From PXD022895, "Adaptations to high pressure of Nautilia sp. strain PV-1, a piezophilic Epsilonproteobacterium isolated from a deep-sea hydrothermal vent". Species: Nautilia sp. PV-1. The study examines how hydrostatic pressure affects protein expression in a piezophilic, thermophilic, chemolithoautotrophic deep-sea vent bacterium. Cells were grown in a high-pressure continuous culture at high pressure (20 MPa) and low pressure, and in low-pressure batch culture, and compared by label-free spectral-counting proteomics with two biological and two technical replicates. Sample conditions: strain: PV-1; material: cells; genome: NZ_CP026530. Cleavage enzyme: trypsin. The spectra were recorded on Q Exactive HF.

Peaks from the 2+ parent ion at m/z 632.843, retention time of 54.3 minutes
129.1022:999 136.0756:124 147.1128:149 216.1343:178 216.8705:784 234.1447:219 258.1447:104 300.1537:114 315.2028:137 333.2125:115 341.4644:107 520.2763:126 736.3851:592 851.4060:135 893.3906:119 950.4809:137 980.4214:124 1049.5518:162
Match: SKVVDPLYESK
How sure: 99%
Mods: none; Calculated mass: 1263.6711 Da; Cleavages seen: 5 of 10; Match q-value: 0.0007; Source protein: Formate dehydrogenase subunit A (NAMH_1307, B9L5R2)
Peak identities: 147.11 y1+ | 234.14 y2+ | 736.39 y6+ | 950.48 y8+ | 1049.55 y9+ | 216.13 b2+ | 315.20 b3+ | 129.10 y1-H2O+ | 136.08 imm(Y)